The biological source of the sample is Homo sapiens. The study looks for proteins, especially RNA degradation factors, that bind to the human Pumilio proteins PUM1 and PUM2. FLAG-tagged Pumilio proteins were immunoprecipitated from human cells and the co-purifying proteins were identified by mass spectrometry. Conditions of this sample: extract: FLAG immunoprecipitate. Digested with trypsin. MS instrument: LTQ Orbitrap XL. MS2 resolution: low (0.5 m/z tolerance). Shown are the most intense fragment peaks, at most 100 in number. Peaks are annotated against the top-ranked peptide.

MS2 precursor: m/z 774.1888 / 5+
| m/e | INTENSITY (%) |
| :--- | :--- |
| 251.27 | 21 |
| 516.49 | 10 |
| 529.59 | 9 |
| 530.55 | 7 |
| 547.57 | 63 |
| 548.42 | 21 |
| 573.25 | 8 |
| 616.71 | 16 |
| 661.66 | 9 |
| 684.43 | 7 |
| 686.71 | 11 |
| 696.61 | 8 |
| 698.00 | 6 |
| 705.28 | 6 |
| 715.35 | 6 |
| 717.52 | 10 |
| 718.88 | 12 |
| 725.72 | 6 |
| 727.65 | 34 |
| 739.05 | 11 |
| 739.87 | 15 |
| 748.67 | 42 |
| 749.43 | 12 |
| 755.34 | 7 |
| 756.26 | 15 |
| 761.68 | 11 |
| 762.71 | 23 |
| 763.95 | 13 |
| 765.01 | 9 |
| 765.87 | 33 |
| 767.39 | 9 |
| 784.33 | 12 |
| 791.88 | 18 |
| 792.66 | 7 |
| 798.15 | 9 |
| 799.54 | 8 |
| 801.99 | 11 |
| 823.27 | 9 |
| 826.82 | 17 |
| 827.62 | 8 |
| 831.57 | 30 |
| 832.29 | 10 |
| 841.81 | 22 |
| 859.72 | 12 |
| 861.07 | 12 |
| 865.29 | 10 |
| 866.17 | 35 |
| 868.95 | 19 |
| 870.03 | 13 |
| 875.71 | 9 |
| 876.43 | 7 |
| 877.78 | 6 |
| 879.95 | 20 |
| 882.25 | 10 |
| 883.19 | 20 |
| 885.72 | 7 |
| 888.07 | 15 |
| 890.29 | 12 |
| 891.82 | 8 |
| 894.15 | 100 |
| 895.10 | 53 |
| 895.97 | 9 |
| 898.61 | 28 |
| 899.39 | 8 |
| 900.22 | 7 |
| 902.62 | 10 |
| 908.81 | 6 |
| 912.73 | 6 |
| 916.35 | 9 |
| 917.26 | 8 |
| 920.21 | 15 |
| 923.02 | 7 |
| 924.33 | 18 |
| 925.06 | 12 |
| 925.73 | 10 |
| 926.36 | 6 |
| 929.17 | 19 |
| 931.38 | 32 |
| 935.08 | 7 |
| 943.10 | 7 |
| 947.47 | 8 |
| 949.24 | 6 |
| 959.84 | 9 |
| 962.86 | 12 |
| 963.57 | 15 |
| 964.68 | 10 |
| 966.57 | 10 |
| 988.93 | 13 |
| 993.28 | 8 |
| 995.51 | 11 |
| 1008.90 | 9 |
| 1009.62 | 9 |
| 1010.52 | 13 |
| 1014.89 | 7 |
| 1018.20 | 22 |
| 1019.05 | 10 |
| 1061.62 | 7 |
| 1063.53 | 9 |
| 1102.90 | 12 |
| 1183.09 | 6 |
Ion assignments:
547.57	y5
548.42	y5 13C
698.00	y13 2+
739.05	b15 2+
748.67	y14 2+
Top candidate: MFGGPGTASRPSSSRSYVTTSTRTYSLGSALRPSTSR
Reliability: probable
Calculated mass: 3865.9129 Da | Share of listed intensity explained: 10% | Backbone bonds with an ion: 4 of 36 | Species: Homo sapiens | Residues the ladder does not order: M1-R15, S16-R23, Y25-R32, P33-R37